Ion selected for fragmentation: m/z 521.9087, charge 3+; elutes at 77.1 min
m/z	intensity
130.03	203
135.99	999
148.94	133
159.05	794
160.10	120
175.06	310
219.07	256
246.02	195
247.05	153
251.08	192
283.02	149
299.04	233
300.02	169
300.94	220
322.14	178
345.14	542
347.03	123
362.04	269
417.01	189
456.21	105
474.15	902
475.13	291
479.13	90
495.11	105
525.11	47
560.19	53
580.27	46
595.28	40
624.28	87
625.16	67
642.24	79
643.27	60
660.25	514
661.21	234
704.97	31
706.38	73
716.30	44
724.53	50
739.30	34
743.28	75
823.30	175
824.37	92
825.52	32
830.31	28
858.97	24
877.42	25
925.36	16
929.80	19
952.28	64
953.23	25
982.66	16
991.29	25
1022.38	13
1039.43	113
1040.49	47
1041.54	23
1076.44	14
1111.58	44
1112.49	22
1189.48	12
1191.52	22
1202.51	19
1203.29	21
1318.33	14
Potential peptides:
* VFDYSEYWEVAR | 0.99
Modifications: none; Monoisotopic mass: 1562.7042 Da; Share of listed intensity explained: 65%; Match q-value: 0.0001; Stretches of unproven order: V1-D3
Assignments: 135.99 -> immonium Y, 474.15 -> y4, 159.05 -> immonium W, 345.14 -> y3, 660.25 -> y5, 175.06 -> y1, 475.13 -> y4 13C, 362.04 -> b3, 219.07 -> a2, 661.21 -> y5 13C, 246.02 -> y2, 823.30 -> y6, 1039.43 -> y8, 456.21 -> y4-H2O, 824.37 -> y6 13C, 642.24 -> y5-H2O, 952.28 -> y7, 1040.49 -> y8 13C, 525.11 -> b4, 953.23 -> y7 13C, 1202.51 -> y9

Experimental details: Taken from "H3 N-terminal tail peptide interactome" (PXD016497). Sample origin: Xenopus laevis. Experimental condition: material: egg extract; extract: biotinylated H3.3 N-terminal tail peptide pull-down, streptavidin beads. Digest: trypsin. Instrument: Orbitrap Fusion; fragmentation: HCD. Low-resolution MS/MS; allow 0.5 m/z on fragment masses.